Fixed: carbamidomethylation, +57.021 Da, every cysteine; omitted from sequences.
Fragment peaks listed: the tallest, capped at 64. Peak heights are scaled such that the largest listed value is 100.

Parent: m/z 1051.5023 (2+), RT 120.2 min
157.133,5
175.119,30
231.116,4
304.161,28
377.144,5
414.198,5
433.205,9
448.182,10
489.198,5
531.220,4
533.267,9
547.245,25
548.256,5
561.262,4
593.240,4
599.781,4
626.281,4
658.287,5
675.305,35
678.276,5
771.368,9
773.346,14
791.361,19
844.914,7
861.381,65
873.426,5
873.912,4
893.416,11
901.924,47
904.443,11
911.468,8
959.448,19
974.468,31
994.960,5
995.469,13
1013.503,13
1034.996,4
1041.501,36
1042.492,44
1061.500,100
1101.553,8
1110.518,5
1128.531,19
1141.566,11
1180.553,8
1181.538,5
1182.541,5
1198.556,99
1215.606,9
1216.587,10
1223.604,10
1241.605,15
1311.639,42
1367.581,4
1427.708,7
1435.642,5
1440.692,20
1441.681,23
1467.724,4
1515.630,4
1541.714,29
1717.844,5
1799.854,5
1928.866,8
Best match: IADGGFTELHSLWQNEER, very strong
PTMs: none
Calculated monoisotopic mass: 2100.9865 Da
Share of listed intensity explained: 84%
Species: Homo sapiens
Marked peaks: y1 (175.119) | y2 (304.161) | y3 (433.205) | y4 (547.245) | y5 (675.305) | y6 (861.381) | y7 (974.468) | y8 (1061.500) | y9 (1198.556) | y9(2+) (599.781) | y10 (1311.639) | y11 (1440.692) | y12 (1541.714) | y12(2+) (771.368) | y13(2+) (844.914) | y14(2+) (873.426) | y15(2+) (901.924) | y16(2+) (959.448) | y17(2+) (994.960) | b5 (414.198) | b6 (561.262) | b8 (791.361) | b9 (904.443) | b10 (1041.501) | b11 (1128.531) | b12 (1241.605) | b13 (1427.708) | y5-NH3 (658.287) | y9-H2O (1180.553) | y9-NH3 (1181.538) | y15-NH3(2+) (893.416) | b8-H2O (773.346) | b11-H2O (1110.518) | b12-H2O (1223.604) | a2 (157.133) | a6 (533.267) | a10 (1013.503) | parent-H2O(2+) (1042.492) | int DGGF (377.144) | y9-NH3 13C (1182.541)

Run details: Sample source (organism): Homo sapiens. These are HCD spectra.